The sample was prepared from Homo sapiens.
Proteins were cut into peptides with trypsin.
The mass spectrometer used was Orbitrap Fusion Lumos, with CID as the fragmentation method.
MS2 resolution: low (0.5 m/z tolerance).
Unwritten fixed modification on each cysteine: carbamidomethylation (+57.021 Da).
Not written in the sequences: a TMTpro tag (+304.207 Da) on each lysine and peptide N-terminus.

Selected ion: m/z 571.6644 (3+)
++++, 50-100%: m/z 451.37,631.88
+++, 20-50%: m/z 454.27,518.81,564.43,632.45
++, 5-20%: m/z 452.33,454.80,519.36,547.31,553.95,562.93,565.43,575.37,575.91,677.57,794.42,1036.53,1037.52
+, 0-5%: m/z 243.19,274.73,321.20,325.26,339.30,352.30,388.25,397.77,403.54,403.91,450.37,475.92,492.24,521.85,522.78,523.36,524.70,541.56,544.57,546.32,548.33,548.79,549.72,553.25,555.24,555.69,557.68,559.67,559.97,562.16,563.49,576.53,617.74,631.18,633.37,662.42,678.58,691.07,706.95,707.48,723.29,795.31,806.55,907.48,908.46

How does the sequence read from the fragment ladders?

The precursor ion (m/z 571.6644, charge 3+) has a neutral mass of 1711.971 Da.

y series read C-terminus first; origin at water plus a proton (19.018):
y1 451.37: +432.35 = K(+304.21)
y2 564.43: +113.06 = L/I
y3 677.57: +113.14 = L/I
Remainder from the last y ion to MH+: 1035.41 = residues left unassigned

With a proton (1.007) as the starting point, the b ladder from the N-terminus reads:
b 723.29: +722.28 = residues left unassigned
b 794.42: +71.13 = A
b 907.48: +113.06 = L/I
b 1036.53: +129.05 = E
Going from the last b ion to the whole peptide (MH+ minus water): 658.44 = residues left unassigned

Reading, N- to C-terminus: [722.28 Da]ALELLK (unresolved stretches are given as masses). Leu and Ile weigh the same, so both are written L.

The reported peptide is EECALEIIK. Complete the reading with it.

Gap 722.28 -> [TMTpro]-EEC[Carbamidomethyl] (722.323)
The whole peptide comes to 1711.968 Da, against 1711.971 measured.

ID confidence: secure
Labelled peaks: 451.37: y(1) | 564.43: y(2) | 677.57: y(3) | 339.30: y(3)++ | 575.91: y(7)++ | 723.29: b(3) | 794.42: b(4) | 397.77: b(4)++ | 907.48: b(5) | 454.27: b(5)++ | 1036.53: b(6) | 518.81: b(6)++ | 575.37: b(7)++ | 631.88: b(8)++ | 452.33: y(1) M+1 | 565.43: y(2) M+1 | 678.58: y(3) M+1 | 795.31: b(4) M+1 | 908.46: b(5) M+1 | 1037.52: b(6) M+1